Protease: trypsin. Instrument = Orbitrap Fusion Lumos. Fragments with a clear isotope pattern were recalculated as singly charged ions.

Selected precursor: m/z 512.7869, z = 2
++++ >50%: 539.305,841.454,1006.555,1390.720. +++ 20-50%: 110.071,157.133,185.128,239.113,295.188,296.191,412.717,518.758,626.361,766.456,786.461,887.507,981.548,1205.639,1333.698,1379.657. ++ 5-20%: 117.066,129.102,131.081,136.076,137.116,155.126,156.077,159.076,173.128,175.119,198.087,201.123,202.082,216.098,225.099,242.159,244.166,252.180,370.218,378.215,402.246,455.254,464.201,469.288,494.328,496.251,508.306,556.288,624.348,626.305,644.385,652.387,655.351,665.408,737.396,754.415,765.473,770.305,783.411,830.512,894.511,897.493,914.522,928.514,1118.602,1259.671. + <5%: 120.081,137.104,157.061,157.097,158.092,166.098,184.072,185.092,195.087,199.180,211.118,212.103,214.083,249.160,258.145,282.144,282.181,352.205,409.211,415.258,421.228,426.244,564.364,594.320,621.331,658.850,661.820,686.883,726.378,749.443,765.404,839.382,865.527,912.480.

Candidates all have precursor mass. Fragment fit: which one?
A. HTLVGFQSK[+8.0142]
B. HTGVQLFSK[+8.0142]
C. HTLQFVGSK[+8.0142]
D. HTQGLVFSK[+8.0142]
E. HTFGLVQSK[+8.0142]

Option E, HTFGLVQSK[+8.0142]. Number of matched b and y ions: 8 for A, 6 for B, 6 for C, 6 for D and 10 for E.

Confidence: high, 99%
Peaks accounted for:
110.071 → imm. H
786.461 → y7
887.507 → y8
239.113 → b2
242.159 → y2
137.116 → y1-H2O
155.126 → y1
556.288 → b5
655.351 → b6
783.411 → b7
370.218 → y3
469.288 → y4
564.364 → y5-H2O
765.404 → b7-H2O
120.081 → imm. F
211.118 → a2
352.205 → y3-H2O